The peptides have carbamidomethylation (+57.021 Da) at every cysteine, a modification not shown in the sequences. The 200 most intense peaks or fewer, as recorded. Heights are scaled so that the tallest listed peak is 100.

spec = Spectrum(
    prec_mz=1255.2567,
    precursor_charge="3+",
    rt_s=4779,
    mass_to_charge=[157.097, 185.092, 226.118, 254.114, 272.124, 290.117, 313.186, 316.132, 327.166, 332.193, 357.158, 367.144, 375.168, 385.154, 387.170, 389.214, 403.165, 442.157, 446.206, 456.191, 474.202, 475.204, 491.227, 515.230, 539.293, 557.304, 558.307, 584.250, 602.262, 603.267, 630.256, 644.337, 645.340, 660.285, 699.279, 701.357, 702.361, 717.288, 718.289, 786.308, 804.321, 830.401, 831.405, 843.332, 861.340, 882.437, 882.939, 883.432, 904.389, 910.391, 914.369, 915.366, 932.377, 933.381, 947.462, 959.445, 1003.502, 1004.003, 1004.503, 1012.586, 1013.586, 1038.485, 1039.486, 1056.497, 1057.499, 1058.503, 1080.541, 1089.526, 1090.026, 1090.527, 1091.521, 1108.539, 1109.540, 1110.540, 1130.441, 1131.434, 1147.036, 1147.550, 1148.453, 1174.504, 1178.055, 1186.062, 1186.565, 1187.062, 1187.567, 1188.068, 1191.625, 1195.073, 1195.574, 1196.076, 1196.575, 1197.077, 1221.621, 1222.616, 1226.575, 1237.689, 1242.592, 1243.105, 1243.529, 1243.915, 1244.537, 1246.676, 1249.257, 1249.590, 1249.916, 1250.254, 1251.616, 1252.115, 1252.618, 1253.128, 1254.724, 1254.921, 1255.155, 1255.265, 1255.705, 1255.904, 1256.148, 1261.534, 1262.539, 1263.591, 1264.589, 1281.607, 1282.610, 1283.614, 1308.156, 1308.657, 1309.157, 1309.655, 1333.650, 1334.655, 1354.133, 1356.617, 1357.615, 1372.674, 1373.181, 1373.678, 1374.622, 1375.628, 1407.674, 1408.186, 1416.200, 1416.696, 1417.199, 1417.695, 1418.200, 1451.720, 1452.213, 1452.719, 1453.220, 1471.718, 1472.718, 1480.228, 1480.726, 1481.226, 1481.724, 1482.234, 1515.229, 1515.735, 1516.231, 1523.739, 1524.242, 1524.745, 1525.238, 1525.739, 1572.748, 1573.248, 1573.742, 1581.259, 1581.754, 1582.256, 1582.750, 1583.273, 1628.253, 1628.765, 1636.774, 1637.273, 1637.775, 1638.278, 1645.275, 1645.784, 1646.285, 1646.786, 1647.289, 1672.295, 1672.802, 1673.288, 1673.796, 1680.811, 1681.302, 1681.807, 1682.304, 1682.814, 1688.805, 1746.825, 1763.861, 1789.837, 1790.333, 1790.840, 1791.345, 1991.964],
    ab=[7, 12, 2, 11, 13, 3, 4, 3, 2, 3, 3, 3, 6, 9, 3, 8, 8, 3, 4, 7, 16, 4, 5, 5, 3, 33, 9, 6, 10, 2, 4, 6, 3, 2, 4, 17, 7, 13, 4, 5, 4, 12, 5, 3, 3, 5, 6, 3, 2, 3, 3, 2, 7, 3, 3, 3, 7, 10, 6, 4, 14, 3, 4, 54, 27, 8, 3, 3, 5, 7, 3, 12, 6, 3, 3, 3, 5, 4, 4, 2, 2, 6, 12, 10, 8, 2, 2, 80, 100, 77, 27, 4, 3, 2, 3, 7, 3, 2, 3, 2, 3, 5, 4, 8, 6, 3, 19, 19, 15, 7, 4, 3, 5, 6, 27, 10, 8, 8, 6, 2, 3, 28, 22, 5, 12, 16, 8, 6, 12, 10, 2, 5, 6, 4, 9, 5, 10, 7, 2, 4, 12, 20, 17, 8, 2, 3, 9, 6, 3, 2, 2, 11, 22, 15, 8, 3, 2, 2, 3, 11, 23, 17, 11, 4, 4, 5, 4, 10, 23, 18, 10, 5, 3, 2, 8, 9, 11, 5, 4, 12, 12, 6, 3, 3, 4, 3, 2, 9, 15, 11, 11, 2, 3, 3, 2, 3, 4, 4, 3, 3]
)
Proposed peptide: none found
Neutral mass: 3762.748 Da

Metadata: organism=Homo sapiens. Sample conditions: material: recombinant DNMT3A1 (1-427) in complex with H3Kc36me2 nucleosomes; treatment: EDC/sulfo-NHS cross-linking; extract: gel bands above DNMT3A1 1-427, tryptic digest. enzyme=trypsin. The spectra were recorded on Orbitrap Fusion Lumos.